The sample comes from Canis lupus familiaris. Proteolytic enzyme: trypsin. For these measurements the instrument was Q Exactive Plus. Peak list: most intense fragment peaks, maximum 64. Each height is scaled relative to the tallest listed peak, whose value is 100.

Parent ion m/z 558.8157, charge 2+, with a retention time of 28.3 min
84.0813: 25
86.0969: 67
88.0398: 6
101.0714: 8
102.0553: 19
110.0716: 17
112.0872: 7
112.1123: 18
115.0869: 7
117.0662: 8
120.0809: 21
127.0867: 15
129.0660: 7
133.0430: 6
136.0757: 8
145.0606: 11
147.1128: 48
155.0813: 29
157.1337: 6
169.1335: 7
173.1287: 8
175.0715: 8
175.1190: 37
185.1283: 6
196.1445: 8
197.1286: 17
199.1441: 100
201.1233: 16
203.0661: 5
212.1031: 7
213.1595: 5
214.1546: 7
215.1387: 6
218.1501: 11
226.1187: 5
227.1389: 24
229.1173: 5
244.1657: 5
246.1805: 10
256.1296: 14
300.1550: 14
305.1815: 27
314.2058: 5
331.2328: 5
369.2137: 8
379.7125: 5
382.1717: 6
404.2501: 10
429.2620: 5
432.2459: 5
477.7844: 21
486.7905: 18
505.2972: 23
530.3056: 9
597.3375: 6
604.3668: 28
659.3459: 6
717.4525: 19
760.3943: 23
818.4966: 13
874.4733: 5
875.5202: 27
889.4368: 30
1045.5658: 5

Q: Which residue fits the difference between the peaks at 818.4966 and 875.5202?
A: Measured gap 57.0236 versus residue mass 57.0215: a match to glycine (G).

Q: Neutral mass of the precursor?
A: M = (m/z − 1.00728) × 2 = 1115.617 Da.

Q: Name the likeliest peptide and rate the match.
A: SGPGTLVTVSAK 99%

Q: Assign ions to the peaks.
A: 84.0813 (imm. K-NH3) | 86.0969 (imm. L/I) | 117.0662 (a2) | 145.0606 (b2) | 147.1128 (y1) | 201.1233 (y2-NH3) | 212.1031 (int GPG) | 218.1501 (y2) | 256.1296 (int PGT) | 305.1815 (y3) | 314.2058 (int TLV) | 369.2137 (int PGTL) | 382.1717 (b5-H2O) | 404.2501 (y4) | 429.2620 (y9-H2O++) | 477.7844 (y10-H2O++) | 486.7905 (y10++) | 505.2972 (y5) | 604.3668 (y6) | 717.4525 (y7) | 818.4966 (y8) | 875.5202 (y9)

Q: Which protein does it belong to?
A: Ig-like domain-containing protein (A0A8C0NCX9), residues 560 to 571; the same sequence is also encoded elsewhere (other genes: 10).

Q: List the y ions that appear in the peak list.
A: y1, y2, y3, y4, y5, y6, y7, y8, y9 and y10.

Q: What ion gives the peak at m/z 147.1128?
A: The annotation at m/z 147.1128 is y1, which stands for the last residue (K), charge 1+.